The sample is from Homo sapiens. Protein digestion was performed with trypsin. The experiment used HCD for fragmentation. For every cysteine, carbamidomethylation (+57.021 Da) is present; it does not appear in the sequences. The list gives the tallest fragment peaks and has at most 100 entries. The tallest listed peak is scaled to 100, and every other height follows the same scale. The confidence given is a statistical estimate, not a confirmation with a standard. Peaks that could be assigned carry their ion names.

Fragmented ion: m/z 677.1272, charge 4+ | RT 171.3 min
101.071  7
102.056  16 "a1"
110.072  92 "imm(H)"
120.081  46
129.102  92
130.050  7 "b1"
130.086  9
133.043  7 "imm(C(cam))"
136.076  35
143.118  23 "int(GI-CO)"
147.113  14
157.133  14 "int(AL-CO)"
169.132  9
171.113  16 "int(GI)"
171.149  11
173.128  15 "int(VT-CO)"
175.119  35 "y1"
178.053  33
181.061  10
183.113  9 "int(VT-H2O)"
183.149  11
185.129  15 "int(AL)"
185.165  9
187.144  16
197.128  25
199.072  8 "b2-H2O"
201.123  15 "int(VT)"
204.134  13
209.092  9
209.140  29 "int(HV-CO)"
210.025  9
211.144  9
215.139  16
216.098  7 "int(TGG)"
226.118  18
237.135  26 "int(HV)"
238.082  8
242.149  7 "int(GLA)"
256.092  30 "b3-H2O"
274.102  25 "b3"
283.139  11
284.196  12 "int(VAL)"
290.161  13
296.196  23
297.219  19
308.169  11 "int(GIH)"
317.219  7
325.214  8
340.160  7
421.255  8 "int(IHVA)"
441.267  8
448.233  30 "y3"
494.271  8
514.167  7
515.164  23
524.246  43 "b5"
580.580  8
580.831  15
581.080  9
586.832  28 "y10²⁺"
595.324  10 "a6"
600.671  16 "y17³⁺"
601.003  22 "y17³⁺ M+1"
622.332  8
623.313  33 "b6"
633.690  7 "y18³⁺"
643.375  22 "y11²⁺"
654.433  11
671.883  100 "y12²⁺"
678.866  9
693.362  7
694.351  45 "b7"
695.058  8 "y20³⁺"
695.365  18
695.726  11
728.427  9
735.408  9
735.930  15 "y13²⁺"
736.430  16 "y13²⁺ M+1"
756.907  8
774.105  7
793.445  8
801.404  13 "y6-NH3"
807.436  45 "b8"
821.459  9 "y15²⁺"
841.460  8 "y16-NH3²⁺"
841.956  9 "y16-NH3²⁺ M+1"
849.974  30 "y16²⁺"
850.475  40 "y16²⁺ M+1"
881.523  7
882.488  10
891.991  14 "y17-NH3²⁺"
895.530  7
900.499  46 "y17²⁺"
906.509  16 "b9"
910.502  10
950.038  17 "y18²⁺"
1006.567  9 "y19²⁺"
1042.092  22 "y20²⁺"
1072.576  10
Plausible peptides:
1) [+42.0106]-SSGIHVALVTGGNKGIGLAIVRDLCR	99%
PTMs: acetylation on the N-terminus
Chemical formula: C116H201N37O35S
Protein match: Carbonyl reductase [NADPH] 1 (CBR1, P16152)
Organism: Homo sapiens
Order not fixed by the main ion series: S2-G3, I4-H5, G12-N13, G17-D23, L24-C25